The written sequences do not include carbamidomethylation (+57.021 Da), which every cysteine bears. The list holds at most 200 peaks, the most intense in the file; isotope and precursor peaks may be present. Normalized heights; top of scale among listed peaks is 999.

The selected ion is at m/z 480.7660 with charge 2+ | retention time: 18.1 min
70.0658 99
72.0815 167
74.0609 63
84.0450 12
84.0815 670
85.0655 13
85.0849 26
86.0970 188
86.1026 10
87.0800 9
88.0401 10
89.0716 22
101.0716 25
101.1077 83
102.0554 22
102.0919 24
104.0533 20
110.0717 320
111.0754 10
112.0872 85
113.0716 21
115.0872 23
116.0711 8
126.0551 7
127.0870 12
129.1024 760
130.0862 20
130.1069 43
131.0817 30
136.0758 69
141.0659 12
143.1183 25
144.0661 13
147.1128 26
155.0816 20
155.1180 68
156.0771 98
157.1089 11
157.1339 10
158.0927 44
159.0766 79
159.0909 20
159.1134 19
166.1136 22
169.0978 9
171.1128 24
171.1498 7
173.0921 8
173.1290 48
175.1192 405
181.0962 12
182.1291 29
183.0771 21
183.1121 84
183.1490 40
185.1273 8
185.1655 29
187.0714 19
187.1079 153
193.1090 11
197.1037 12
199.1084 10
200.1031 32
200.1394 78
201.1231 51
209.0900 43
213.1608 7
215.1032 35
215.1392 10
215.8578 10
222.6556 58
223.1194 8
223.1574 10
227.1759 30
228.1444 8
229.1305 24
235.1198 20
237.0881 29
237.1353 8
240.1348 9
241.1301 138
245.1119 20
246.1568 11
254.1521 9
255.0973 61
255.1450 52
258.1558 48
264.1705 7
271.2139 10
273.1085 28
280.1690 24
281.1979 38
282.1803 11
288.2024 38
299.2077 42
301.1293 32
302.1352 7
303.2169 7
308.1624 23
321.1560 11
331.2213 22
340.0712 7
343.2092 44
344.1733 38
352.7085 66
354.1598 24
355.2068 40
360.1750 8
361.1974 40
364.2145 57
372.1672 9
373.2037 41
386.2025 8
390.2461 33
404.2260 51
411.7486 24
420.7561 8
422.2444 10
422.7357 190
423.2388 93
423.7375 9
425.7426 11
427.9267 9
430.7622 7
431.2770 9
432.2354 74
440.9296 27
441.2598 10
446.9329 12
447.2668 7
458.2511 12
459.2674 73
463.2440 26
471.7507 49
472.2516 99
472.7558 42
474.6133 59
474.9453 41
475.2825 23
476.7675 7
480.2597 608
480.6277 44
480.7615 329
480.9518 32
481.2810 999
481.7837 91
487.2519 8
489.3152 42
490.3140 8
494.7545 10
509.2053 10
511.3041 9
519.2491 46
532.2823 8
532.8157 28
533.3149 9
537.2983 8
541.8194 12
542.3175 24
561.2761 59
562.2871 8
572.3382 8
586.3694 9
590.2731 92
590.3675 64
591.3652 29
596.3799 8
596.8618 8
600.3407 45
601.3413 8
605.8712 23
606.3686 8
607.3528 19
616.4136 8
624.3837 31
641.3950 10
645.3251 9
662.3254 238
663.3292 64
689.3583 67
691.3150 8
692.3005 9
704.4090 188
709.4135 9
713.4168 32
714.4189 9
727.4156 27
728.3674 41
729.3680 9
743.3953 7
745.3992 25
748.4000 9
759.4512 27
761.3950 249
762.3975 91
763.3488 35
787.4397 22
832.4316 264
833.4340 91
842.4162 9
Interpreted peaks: 72.0815 V immonium | 74.0609 T immonium | 84.0450 E-H2O immonium | 84.0815 K-NH3 immonium | 85.0849 K-NH3 immonium iso1 | 101.1077 a1 | 102.0554 E immonium | 112.0872 R-NH3 immonium | 157.1089 y1-H2O | 158.0927 y1-NH3 | 159.0909 W immonium | 175.1192 y1 | 182.1291 b2-H2O | 183.1121 b2-NH3 | 200.1394 b2 | 271.2139 a3 | 281.1979 b3-H2O | 282.1803 b3-NH3 | 299.2077 b3 | 302.1352 int TEA | 344.1733 y2-NH3 | 361.1974 y2 | 432.2354 y3 | 472.2516 p-NH3++ | 472.7558 p-NH3++ iso1 | 561.2761 y4 | 572.3382 a6 | 600.3407 b6 | 601.3413 b6 iso1 | 662.3254 y5 | 663.3292 y5 iso1 | 761.3950 y6 | 762.3975 y6 iso1 | 832.4316 y7 | 833.4340 y7 iso1
Call: KAVTEAWR (99%)
Formula: C43H69N13O12; Theoretical neutral mass: 959.5189 Da; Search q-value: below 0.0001; Protein: Neutral metalloproteinase (FRAAL4610, Q0RGY3); Protein positions: 355-362
Further peaks fit a co-eluting peptide: TRPGVLYR, 2+, precursor 481.28. Ions: 258.1558 b2 | 355.2068 b3 | 607.3528 y5 | 624.3837 b6 | 704.4090 y6

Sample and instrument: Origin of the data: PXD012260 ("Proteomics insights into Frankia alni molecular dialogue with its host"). Sampled organism(s): Frankia alni ACN14a. Proteomic profiling of the nitrogen-fixing actinobacterium Frankia alni ACN14a to define proteins involved in its molecular dialogue with its actinorhizal plant host. Recorded for this sample: strain: ACN14a. Digestion protease: trypsin. Instrument = Q Exactive.